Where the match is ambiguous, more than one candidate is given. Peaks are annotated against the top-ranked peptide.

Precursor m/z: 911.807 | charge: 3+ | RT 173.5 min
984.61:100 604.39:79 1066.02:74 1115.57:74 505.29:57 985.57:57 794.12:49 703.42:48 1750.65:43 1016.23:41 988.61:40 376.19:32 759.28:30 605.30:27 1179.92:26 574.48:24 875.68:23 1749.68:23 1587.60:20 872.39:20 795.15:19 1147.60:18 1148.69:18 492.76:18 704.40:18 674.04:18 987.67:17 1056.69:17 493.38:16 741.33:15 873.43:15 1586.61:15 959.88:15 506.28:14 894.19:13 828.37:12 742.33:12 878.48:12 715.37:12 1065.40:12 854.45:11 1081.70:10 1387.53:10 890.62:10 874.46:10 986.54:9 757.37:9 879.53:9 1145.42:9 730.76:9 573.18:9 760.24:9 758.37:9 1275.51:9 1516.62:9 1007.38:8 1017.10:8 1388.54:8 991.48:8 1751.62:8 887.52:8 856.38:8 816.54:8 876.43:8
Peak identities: 376.19 y1+; 492.76 y7++; 505.29 y2+; 506.28 y2+ iso1; 573.18 b5+; 574.48 y8++; 604.39 y3+; 605.30 y3+ iso1; 674.04 y10++; 703.42 y4+; 704.40 y4+ iso1; 730.76 y11++; 741.33 b7-H2O+; 759.28 b7+; 760.24 b7+ iso1; 794.12 b15++; 816.54 y5+; 854.45 b8-H2O+; 872.39 b8+; 875.68 b16++; 887.52 y6+; 959.88 b18++; 984.61 y7+; 985.57 y7+ iso1; 1016.23 b19++; 1056.69 b20-H2O++; 1065.40 b20++; 1145.42 b11+; 1147.60 y8+; 1179.92 b22++; 1387.53 b13+; 1388.54 b13+ iso1; 1586.61 b15+; 1749.68 b16+
Match: EEENASVIDSAELQAYPALVVEK(+229.16)
Confidence: very strong, 99%
Next best: nothing close
PTMs: a TMT 6/10/11-plex tag on K23 | Molecular formula: C117[13C]4H194N27[15N]O43 | Explained intensity: 62% | From protein: DNA-dependent protein kinase catalytic subunit (PRKDC, P78527) | Position in protein: 3427-3449 | Organism: Homo sapiens | Residues the ladder does not order: E1-A5, S6-V7, D9-A11, Q14-A15

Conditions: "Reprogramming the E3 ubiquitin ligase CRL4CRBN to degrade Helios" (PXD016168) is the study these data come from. Sample: Homo sapiens. Sample details: run type: fraction series; strain: Jurkat; material: cells; health: T-cell acute lymphoblastic leukemia cell line; time: 4 hours; tmt channels: vehicle (DMSO) x3, ALV1 1 µM, ALV2 1 µM; fraction: 1. Enzyme: trypsin. The peptide ions were fragmented by CID; the mass spectrometer was Orbitrap Fusion Lumos. The fragment scans are low resolution (about ±0.5 m/z).